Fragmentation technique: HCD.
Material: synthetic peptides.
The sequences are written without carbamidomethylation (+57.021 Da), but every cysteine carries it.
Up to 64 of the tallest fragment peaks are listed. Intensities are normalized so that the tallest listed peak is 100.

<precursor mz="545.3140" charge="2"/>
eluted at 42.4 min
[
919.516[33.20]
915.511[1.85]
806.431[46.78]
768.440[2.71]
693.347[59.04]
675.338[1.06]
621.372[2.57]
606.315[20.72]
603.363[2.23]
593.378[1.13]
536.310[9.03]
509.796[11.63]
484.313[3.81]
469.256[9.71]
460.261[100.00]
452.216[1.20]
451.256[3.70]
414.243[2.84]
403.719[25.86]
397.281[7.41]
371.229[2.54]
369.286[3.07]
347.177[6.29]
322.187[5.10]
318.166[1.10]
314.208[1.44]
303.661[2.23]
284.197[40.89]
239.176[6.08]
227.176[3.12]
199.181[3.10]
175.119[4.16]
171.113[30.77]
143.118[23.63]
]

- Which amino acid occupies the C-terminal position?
  The residue is arginine (R).

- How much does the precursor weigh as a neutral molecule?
  1088.613 Da, where the mass equals 2 times (m/z − 1.00728).

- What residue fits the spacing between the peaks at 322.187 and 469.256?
  The separation is 147.069, consistent with phenylalanine (F) at residue mass 147.068.

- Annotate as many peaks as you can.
  y1 +R 175.119 | y2 +F 322.187 | y3 +F 469.256 | y4 +H 606.315 | y4 2+ 303.661 | y5 +S 693.347 | y5 2+ 347.177 | y6 +L 806.431 | y6 2+ 403.719 | y7 +I 919.516 | y7 2+ 460.261 | y8 2+ +V 509.796 | b2 +AV 171.113 | b3 +I 284.197 | b4 +L 397.281 | b5 +S 484.313 | b6 +H 621.372 | b7 +F 768.440 | b8 +F 915.511 | y5-H2O 675.338 | y7-H2O 2+ 451.256 | b6-H2O 603.363 | a2 143.118 | a4 369.286 | a6 593.378 | precursor-H2O 2+ 536.310 | int. IL-CO 199.181 | int. IL 227.176 | int. ILS 314.208

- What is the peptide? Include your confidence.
  AVILSHFFR [0.99]

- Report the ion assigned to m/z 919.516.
  mz=919.516; ion=y7; description=the last 7 residues (ILSHFFR), charge 1+

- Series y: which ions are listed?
  y1, y2, y3, y4, y5, y6, y7 and y8.

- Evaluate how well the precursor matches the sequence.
  The calculated m/z equals 545.3138; accordingly, the error equals +0.3 ppm.

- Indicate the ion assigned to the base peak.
  The peak at m/z 460.261 is assigned to y7 2+, which represents the last 7 residues (ILSHFFR), charge 2+.